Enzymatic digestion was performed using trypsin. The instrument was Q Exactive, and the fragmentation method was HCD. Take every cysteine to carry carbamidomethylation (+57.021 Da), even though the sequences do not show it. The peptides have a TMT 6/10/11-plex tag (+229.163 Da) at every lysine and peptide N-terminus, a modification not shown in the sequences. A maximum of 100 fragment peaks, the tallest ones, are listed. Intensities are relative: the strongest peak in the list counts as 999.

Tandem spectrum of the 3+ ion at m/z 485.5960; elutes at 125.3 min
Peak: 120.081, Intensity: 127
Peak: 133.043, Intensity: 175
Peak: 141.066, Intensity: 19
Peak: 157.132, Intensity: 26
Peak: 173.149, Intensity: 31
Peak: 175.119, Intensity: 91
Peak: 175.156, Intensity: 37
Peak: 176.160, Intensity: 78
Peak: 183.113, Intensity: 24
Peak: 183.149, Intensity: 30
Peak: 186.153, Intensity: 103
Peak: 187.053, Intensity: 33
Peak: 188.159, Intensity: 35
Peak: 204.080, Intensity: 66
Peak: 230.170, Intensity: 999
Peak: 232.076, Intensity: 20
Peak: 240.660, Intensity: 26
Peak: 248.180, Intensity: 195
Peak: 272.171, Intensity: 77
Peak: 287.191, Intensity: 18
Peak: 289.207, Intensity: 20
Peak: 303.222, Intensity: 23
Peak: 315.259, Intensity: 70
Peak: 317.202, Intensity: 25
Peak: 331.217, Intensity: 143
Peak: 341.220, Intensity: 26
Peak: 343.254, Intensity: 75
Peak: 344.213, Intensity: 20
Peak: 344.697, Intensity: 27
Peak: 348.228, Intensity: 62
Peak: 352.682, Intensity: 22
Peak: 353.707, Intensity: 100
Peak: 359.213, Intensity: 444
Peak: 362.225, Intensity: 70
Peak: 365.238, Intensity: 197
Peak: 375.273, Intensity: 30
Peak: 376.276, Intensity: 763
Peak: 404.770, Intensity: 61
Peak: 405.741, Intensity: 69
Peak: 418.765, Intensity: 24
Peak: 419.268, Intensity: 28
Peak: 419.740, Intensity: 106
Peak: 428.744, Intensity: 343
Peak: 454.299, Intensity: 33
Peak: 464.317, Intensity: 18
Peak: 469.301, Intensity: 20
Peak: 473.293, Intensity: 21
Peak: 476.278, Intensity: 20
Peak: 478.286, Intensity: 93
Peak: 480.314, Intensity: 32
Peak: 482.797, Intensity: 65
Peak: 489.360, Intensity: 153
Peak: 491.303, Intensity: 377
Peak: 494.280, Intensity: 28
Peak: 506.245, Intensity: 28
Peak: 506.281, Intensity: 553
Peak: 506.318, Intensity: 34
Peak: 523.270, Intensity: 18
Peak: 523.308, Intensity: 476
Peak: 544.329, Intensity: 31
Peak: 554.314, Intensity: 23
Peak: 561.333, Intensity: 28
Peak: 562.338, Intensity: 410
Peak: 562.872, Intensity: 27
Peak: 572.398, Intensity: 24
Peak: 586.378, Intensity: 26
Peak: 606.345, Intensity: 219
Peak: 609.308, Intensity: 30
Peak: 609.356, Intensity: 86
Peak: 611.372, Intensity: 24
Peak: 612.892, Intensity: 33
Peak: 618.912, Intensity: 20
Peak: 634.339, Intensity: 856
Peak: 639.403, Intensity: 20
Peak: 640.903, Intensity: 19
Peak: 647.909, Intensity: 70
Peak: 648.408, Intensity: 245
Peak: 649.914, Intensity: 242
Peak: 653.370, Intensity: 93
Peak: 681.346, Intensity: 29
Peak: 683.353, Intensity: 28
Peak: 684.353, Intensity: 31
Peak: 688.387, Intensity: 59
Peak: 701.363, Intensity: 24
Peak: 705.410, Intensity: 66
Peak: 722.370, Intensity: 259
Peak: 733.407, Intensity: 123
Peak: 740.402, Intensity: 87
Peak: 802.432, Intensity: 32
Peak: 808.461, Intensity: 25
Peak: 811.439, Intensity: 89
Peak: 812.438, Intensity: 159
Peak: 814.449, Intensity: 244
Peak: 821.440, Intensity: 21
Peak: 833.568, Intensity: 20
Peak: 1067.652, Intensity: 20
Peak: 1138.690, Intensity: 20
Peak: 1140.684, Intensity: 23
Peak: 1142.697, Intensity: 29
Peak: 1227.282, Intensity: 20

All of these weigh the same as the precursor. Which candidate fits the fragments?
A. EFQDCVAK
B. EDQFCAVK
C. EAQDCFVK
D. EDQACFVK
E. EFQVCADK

E.

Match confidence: firm
Fragment annotation: 120.081 = immonium F; 133.043 = immonium C(cam); 204.080 = CA-CO internal; 230.170 = tag ion; 232.076 = CA internal; 331.217 = a1; 352.682 = y4-H2O²⁺; 359.213 = b1; 376.276 = y1; 473.293 = y2-H2O; 478.286 = a2; 491.303 = y2; 506.281 = b2; 544.329 = y3-H2O; 562.338 = y3; 606.345 = a3; 634.339 = b3; 705.410 = a4; 722.370 = y4; 733.407 = b4; 821.440 = y5